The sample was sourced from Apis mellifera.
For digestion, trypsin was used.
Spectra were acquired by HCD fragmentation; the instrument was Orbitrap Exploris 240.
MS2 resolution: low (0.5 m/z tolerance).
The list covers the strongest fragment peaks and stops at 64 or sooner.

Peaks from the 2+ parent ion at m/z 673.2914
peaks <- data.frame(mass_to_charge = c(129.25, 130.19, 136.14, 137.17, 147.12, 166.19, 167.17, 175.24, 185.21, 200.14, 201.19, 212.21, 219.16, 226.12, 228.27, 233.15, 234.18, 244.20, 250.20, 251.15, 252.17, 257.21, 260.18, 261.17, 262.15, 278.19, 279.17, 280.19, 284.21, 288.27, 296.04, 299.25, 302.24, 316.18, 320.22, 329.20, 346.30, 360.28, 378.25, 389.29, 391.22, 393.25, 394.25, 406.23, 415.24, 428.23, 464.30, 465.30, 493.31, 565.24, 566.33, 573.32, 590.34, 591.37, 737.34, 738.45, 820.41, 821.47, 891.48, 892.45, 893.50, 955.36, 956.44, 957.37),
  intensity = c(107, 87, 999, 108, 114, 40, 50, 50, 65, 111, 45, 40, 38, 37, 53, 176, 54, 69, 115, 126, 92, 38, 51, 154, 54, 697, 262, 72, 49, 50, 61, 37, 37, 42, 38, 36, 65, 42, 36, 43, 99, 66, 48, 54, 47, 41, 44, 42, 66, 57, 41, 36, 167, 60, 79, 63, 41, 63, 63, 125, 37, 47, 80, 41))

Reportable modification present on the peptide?
Yes, record oxidation on M5.

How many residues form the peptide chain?
A total of 12 residues.

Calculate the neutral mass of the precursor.
1344.568 Da. Working: subtract the proton mass 1.00728 from the m/z, then multiply by 2.

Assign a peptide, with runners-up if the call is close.
YNIAM[+15.9949]GDTADMK (85%); else YNIAM[+15.9949]GDTAMDK (15%)
The order of two neighbouring residues is in doubt.

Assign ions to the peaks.
147.12: y_1 +K; 393.25: y_3 +DM; 464.30: y_4 +A; 565.24: y_5 +T; 737.34: y_7 +GD; 955.36: y_9 +AM[+15.9949]; 391.22: b_3 +YNI; 129.25: y_1-H2O; 250.20: a_2; 261.17: y_2-NH3 or b_2-NH3; 278.19: y_2 or b_2

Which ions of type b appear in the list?
b3.